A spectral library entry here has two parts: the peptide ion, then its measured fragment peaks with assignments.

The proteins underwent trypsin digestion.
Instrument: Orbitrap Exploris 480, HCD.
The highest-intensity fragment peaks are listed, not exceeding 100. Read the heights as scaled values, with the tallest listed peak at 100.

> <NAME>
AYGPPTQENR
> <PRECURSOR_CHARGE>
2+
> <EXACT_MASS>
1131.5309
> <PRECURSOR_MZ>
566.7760
110.072  78
127.087  34
129.103  63
131.890  7
136.076  26 [immonium Y]
153.777  8
155.083  24
175.120  24 [y1+]
185.093  12
193.876  8
200.105  8
207.114  33 [a2+]
226.085  13
226.119  14
235.109  13 [b2+]
243.110  14
244.131  10
244.163  8
257.142  30
285.135  35
292.128  11 [b3+]
321.268  8
325.150  10
342.183  10
372.693  12 [y6++]
397.171  10
402.235  17
415.203  9 [internal-YGPP]
418.204  9 [y3+]
421.215  67 [y7++]
443.268  10
449.723  12 [y8++]
451.266  12
489.262  14
497.766  17
502.259  19
542.295  53
548.785  8
549.280  15
557.295  29
557.796  32
589.314  26
590.315  27
603.305  10
643.348  28
644.347  29
647.313  18 [y5+]
670.882  10
717.414  11
718.418  28
719.408  11
732.530  10
744.365  100 [y6+]
752.362  10
757.437  15
803.466  23
816.364  13
841.424  26 [y7+]
846.457  26
847.453  58
898.444  58 [y8+]
930.455  10
994.531  48
995.520  41
P(correct): 99%

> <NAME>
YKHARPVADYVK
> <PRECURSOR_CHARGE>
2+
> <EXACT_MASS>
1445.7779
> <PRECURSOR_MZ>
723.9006
110.072  7 [immonium H]
129.103  66 [y1-H2O+]
129.114  5 [immonium R]
130.087  28 [y1-NH3+]
136.076  18 [immonium Y]
147.114  52 [y1+]
175.120  8
209.105  6 [internal-HA]
223.056  4
231.125  8
246.183  26 [y2+]
275.042  4
292.167  14 [b2+]
331.197  5
393.193  32
409.247  37 [y3+]
429.229  7 [b3+]
455.735  6
500.265  8 [b4+]
505.264  5
519.780  38 [b9++]
524.279  7 [y4+]
527.283  10
569.317  11 [y10-H2O++]
578.319  59 [y10++]
587.313  34
592.803  5 [b10-NH3++]
601.313  100 [b10++]
636.319  37
636.854  24
637.331  19
642.364  8 [y11++]
650.848  67 [b11++]
656.366  16 [b5+]
693.345  5
706.365  4
714.363  15
714.860  55
715.366  61
747.390  12
791.429  10 [y7+]
810.418  39
824.497  6 [a7+]
852.494  10 [b7+]
872.444  5
910.453  9
923.532  9 [b8+]
947.523  7 [y8+]
1001.558  5 [y9-NH3+]
1009.526  5
1018.576  18 [y9+]
1038.555  88 [b9+]
1053.545  24
1103.551  7
1155.643  35 [y10+]
1156.626  9
1201.616  51 [b10+]
1219.590  5
1272.683  26
1289.632  6
1300.690  47 [b11+]
1318.679  9
P(correct): 99%

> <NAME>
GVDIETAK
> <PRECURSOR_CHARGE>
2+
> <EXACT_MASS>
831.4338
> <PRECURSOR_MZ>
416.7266
120.082  1
129.103  100 [a2+]
130.087  4 [y1-NH3+]
143.119  2
147.100  1
147.114  14 [y1+]
147.128  1
157.098  18 [b2+]
157.134  1
171.113  11
175.120  6
183.150  1
187.108  2 [internal-VD-CO]
199.182  1
201.125  7 [y2-NH3+]
213.087  1 [internal-ET-H2O]
215.103  1 [internal-VD]
218.151  6 [y2+]
225.161  2
228.172  2
229.123  5
231.098  1 [internal-ET]
233.165  2
242.152  1
246.154  1
246.183  17
270.183  3
272.126  5 [b3+]
284.125  1
315.206  1
317.221  5
319.199  11 [y3+]
358.163  4 [internal-DIE]
399.236  3
403.743  2
407.715  1
409.145  1
430.233  4 [y4-H2O+]
441.200  5
448.243  11 [y4+]
459.210  4 [internal-DIET]
511.777  2
512.237  3
530.246  1
561.327  11 [y5+]
568.324  1
569.343  1
571.354  2
658.351  3 [y6-H2O+]
659.329  2 [y6-NH3+]
676.355  64 [y6+]
676.491  1
718.416  1
P(correct): 99%

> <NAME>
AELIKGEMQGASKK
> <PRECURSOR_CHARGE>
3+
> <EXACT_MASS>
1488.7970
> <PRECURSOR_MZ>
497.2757
101.071  14 [immonium Q]
101.108  3 [immonium K]
102.056  22 [immonium E]
104.053  16 [immonium M]
120.081  4
129.067  2 [internal-GA]
129.103  100 [y1-H2O+]
130.087  13 [y1-NH3+]
147.114  25 [y1+]
155.082  19
157.134  15
173.093  87 [a2+]
185.129  12
187.071  2 [internal-GE]
198.124  3 [internal-SK-H2O]
199.181  20 [internal-LI-CO]
201.088  80 [b2+]
215.140  4 [internal-EL-CO]
216.136  11 [internal-SK]
227.177  6 [internal-LI]
242.188  6 [internal-IK]
243.135  5 [internal-EL]
245.654  5 [y5++]
275.209  19 [y2+]
287.174  3 [internal-ASK]
300.678  5 [y6-H2O++]
301.170  8 [y6-NH3++]
314.173  17 [b3+]
315.172  3
357.684  3
362.246  8 [y3+]
375.205  3 [y7++]
398.733  3
404.721  4
427.257  5 [b4+]
430.583  5 [y12+++]
431.237  3
433.281  8 [y4+]
440.239  8
446.209  5 [internal-KGEM]
467.592  5
468.237  6 [y9++]
479.273  3
487.779  9
488.279  12
490.301  60 [y5+]
514.769  3
523.277  8 [y10-H2O++]
523.772  19 [y10-NH3++]
532.285  75 [y10++]
532.684  3
541.339  5
546.336  4
559.293  3
574.262  3
579.820  5 [y11-H2O++]
580.317  7 [y11-NH3++]
588.827  41 [y11++]
600.352  4 [y6-H2O+]
601.335  15 [y6-NH3+]
618.362  16 [y6+]
636.363  7 [y12-H2O++]
636.857  18 [y12-NH3++]
645.370  76 [y12++]
652.369  5
661.370  4
662.331  4
672.375  4
689.405  4
692.368  4
692.882  3
700.883  10 [y13-H2O++]
702.331  3
709.892  22 [y13++]
713.426  2 [a7+]
718.356  24
733.361  4
741.419  23 [b7+]
749.402  11 [y7+]
765.425  4
789.361  4
790.426  4
791.415  3
800.435  4
807.374  3
808.435  20
846.456  14
861.454  2
862.449  3
864.472  8
872.458  11 [b8+]
878.438  5 [y8+]
879.472  14
889.490  3
900.438  3
917.461  8 [y9-H2O+]
918.445  12 [y9-NH3+]
935.467  47 [y9+]
1046.531  4 [y10-NH3+]
1063.563  24 [y10+]
P(correct): 99%

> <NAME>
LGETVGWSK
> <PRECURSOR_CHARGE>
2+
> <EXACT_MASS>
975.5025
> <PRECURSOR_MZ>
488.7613
101.072  41
101.079  4
102.056  17 [immonium E]
104.053  4
110.072  12
120.082  6
129.067  8
129.103  27 [y1-H2O+]
130.066  41
130.087  12 [y1-NH3+]
136.076  61
141.066  3
143.119  28 [a2+]
147.046  4
147.114  26 [y1+]
151.260  3
157.134  8
158.093  4
158.836  3
159.093  10 [immonium W]
165.102  4
170.062  12
171.114  43 [b2+]
175.121  13
185.130  6
187.073  5
200.104  7
207.114  24
213.089  4
222.658  4
226.158  9
229.132  5
233.131  14
234.147  27 [y2+]
235.110  13
242.152  5
246.184  5
254.154  5
261.125  5
272.174  13
285.197  4
288.121  8 [internal-GET]
300.158  7 [b3+]
313.192  4
321.163  4
333.196  4
347.294  4
361.720  7
362.222  17
363.166  7
369.184  5
383.198  5 [b4-H2O+]
386.218  9
392.197  4
401.205  4 [b4+]
403.747  6
416.229  4
420.228  13 [y3+]
426.205  4
477.247  53 [y4+]
480.268  6
482.266  5 [b5-H2O+]
482.602  4
496.226  5
499.305  17
500.303  23
567.289  7
576.317  28 [y5+]
588.314  4
595.302  9
612.275  6
612.387  16
613.394  31
614.390  10
666.353  8
677.368  42 [y6+]
693.395  10
706.333  9
718.460  8
723.394  5
724.425  10
725.418  4
740.445  12
741.445  33
763.385  5
788.406  7 [y7-H2O+]
792.401  9
794.424  14
805.473  5
806.407  28 [y7+]
807.422  8
812.487  23
845.426  20 [y8-H2O+]
863.433  100 [y8+]
865.461  8
P(correct): 99%